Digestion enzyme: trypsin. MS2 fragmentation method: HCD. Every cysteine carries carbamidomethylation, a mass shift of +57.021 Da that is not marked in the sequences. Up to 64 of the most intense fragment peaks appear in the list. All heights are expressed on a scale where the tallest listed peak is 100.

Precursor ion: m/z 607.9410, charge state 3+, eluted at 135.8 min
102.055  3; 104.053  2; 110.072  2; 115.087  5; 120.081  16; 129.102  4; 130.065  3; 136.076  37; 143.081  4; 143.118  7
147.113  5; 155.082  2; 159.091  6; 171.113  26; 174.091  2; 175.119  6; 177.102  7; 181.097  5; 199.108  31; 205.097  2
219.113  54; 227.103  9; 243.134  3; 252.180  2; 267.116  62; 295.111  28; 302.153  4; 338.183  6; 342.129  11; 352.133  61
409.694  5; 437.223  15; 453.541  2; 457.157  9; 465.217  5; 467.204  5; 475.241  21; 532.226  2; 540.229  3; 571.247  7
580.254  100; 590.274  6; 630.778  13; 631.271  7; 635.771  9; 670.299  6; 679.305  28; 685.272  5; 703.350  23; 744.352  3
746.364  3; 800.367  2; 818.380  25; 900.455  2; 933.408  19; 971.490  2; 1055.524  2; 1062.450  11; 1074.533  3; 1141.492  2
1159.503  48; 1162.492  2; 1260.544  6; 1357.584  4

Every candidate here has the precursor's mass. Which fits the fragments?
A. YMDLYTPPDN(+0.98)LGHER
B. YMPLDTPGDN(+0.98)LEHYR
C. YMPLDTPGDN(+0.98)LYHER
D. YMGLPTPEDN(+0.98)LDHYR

YMGLPTPEDN(+0.98)LDHYR, option D. Compare the matched b and y ions: 2 for A, 5 for B, 3 for C and 18 for D.

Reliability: 99%
Peaks accounted for:
102.055: immonium E
104.053: immonium M
110.072: immonium H
136.076: immonium Y
143.118: int GL-CO
171.113: int GL
175.119: y1
181.097: int PT-H2O
199.108: int PT
227.103: int PE
267.116: a2
295.111: b2
302.153: int MGL
338.183: y2
342.129: int PED
352.133: b3
409.694: y6^2
437.223: a4
457.157: int PEDN(+0.98)
465.217: b4
467.204: y7^2
475.241: y3
540.229: int PTPED
571.247: y9-H2O^2
580.254: y9^2
590.274: y4
630.778: y10^2
670.299: y11-H2O^2
679.305: y11^2
685.272: int PEDN(+0.98)LD
703.350: y5
800.367: y6-H2O
818.380: y6
933.408: y7
1062.450: y8
1141.492: y9-H2O
1159.503: y9
1260.544: y10